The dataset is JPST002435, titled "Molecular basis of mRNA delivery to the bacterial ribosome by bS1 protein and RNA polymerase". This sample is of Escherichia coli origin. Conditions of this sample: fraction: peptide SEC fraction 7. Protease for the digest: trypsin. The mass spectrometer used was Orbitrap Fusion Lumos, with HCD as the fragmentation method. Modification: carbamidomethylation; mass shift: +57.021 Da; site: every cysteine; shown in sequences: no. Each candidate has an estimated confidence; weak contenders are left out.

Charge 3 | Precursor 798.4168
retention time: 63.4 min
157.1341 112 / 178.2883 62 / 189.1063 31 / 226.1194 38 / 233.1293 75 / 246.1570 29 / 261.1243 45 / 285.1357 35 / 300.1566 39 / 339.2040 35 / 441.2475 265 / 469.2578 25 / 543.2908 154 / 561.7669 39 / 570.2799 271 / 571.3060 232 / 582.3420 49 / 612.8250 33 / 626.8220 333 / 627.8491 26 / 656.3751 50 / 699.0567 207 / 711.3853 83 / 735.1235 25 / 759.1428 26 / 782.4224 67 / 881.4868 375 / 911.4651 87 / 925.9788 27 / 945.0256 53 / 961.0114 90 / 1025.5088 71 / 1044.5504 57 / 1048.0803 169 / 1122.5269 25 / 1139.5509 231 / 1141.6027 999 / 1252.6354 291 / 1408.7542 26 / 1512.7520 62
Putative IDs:
1) HFLALEAENNLPYPQLPAEAR	near certain
PTMs: none | Theoretical neutral mass: 2392.2175 Da | Error: +4.6 ppm | Explained intensity: 82% | Bonds covered: 14 of 20 | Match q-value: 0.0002 | Observed mass: 2392.229 Da | Stretches of unproven order: H1-F2, L3-A4, P14-Q15, P17-E19, A20-R21
Peak identities:
m/z 1141.6027: y10
m/z 881.4868: y8
m/z 626.8220: b11 2+
m/z 1252.6354: b11
m/z 570.2799: b10 2+
m/z 441.2475: y8 2+
m/z 571.3060: y10 2+
m/z 1139.5509: b10
m/z 543.2908: y5
m/z 911.4651: b8
m/z 711.3853: b6
m/z 233.1293: internal PY-CO
m/z 1025.5088: b9
m/z 782.4224: b7
m/z 1512.7520: b13
m/z 1044.5504: y9
m/z 656.3751: y6
m/z 582.3420: b5
m/z 261.1243: internal PY
m/z 561.7669: b10-NH3 2+
m/z 226.1194: internal PQ
m/z 285.1357: b2
m/z 339.2040: internal PQL
m/z 246.1570: y2
m/z 925.9788: b16 2+
m/z 627.8491: y11 2+
m/z 469.2578: b4
m/z 1122.5269: b10-NH3